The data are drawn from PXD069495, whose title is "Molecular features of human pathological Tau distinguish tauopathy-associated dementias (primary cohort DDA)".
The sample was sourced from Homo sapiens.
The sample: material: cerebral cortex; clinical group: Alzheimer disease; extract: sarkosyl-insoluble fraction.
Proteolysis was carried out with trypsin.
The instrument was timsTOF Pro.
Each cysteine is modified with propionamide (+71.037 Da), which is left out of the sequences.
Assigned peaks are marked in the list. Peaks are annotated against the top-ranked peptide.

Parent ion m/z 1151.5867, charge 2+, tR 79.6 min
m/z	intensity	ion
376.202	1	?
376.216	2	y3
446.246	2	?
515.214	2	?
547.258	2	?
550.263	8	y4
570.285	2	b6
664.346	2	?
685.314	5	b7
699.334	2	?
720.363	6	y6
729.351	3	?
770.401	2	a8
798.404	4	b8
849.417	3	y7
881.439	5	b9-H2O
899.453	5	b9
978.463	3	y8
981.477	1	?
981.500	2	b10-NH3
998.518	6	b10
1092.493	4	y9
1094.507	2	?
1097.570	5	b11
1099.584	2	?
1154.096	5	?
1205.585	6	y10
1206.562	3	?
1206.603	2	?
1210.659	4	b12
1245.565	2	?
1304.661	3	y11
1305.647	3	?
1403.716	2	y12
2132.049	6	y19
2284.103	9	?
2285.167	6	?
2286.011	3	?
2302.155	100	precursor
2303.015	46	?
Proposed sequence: VAVGQDDLTVVLNEEGICTQK [0.99]
Modified residues: only the fixed ones
Monoisotopic mass: 2301.1522 Da
Precursor mass error: +2.9 ppm
Matched intensity: 65%
Species: Homo sapiens
Residues whose order the peaks leave open: V1-A2, V3-D6, G16-I17, T19-K21